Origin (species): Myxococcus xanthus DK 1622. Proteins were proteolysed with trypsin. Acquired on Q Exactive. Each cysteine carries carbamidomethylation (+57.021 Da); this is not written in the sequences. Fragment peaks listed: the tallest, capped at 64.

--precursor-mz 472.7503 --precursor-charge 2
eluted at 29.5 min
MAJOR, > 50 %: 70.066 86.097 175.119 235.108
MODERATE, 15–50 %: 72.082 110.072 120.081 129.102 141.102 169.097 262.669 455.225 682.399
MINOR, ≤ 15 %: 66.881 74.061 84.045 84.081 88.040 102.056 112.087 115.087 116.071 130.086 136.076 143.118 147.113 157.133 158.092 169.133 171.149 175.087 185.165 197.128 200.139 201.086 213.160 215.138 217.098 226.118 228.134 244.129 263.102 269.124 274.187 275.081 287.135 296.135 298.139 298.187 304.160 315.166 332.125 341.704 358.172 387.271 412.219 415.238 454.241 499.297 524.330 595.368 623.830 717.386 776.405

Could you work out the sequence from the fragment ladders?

Precursor m/z 472.7503 at 2+ works out to 943.486 Da neutral mass.

y ions, from the C-terminus, starting at water plus a proton (19.018):
y1 175.119: +156.101 = R
y2 274.187: +99.068 = V
y3 387.271: +113.084 = L/I
y4 524.330: +137.059 = H
y5 595.368: +71.038 = A
y6 682.399: +87.031 = S
From the last y ion to the whole peptide (MH+): 262.09 = maybe D + F, or M + M; order not shown

Result: [gap 262.09]SAHLVR, incomplete where a mass is shown. Read L as L or I.

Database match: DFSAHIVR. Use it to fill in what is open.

Gap 262.09 -> DF (262.095)
Peptide mass: 943.488 Da (calculated).

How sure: confident
Labelled peaks: 72.082: immonium V; 86.097: immonium L/I; 88.040: a1; 110.072: immonium H; 112.087: immonium R-NH3; 120.081: immonium F; 158.092: y1-NH3; 175.119: y1; 185.165: IV-CO internal; 213.160: IV internal; 235.108: a2; 262.669: y4²⁺; 263.102: b2; 274.187: y2; 296.135: SAH internal; 298.187: y5²⁺; 332.125: b3-H2O; 341.704: y6²⁺; 387.271: y3; 415.238: y7²⁺; 524.330: y4; 595.368: y5; 682.399: y6